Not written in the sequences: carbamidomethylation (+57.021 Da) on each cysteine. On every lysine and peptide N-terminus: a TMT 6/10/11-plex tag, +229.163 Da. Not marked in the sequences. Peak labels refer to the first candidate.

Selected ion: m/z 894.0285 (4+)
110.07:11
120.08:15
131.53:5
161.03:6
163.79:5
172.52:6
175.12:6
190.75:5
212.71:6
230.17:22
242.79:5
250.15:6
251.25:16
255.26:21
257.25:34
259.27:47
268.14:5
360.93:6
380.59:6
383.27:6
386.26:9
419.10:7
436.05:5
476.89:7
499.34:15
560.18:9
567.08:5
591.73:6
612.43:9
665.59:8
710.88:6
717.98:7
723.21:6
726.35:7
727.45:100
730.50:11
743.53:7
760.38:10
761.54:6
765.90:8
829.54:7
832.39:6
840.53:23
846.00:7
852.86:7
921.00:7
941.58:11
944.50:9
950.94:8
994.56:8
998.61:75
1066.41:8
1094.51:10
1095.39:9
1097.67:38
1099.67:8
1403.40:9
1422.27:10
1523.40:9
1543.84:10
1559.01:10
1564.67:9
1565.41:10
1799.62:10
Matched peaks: 120.08 [Imm-F] | 175.12 [y1] | 230.17 [cleaved tag] | 386.26 [b2] | 499.34 [b3] | 612.43 [b4] | 727.45 [b5] | 840.53 [b6] | 941.58 [b7] | 998.61 [b8] | 1097.67 [b9] | 1559.01 [y10]
Top hit: GVLLDITGVLFESGASEPIKGSVEAIKR - 90%
Mods: only the fixed ones
Formula: C153[13C]12H277N36[15N]3O47
Precursor mass error: +1.4 ppm
Matched intensity: 42%
Bond coverage: 10 of 27
Organism: Mytilus galloprovincialis
Residues the ladder does not order: G1-V2, L10-P18, I19-K27

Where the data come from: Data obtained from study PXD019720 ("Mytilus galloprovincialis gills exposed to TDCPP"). Sample species: Mytilus galloprovincialis. Recorded for this sample: run type: fraction series; material: gills; mixed conditions: control, solvent control (acetone) and TDCPP 10 µg/L at 7 and 28 days; extract: high pH reversed-phase peptide fraction; fraction: fraction 7. Digest: trypsin. Which instrument? LTQ Orbitrap Elite.